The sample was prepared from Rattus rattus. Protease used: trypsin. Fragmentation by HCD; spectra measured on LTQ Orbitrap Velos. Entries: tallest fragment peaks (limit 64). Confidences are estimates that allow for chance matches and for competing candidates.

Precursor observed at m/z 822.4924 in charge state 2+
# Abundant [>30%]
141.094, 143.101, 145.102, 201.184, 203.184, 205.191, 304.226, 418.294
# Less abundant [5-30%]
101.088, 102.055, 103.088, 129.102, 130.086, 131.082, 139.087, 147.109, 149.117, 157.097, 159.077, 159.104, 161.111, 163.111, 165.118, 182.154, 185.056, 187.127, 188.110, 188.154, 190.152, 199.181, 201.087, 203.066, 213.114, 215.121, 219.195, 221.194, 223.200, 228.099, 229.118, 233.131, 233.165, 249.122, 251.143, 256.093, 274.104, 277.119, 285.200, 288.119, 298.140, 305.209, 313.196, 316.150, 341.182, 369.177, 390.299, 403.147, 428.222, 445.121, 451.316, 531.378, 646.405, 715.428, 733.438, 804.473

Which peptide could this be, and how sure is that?
(+304.21)-ILDSAEFIK(+304.21) (99%)

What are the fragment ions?
102.055 → E immonium
305.209 → intact tag
390.299 → a1
418.294 → b1
451.316 → y1
531.378 → b2
646.405 → b3
715.428 → b4-H2O
733.438 → b4
804.473 → b5

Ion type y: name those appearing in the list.
y1.

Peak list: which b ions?
b1, b2, b3, b4 and b5.

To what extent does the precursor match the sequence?
Calculated m/z: 822.4950; error: -3.2 ppm.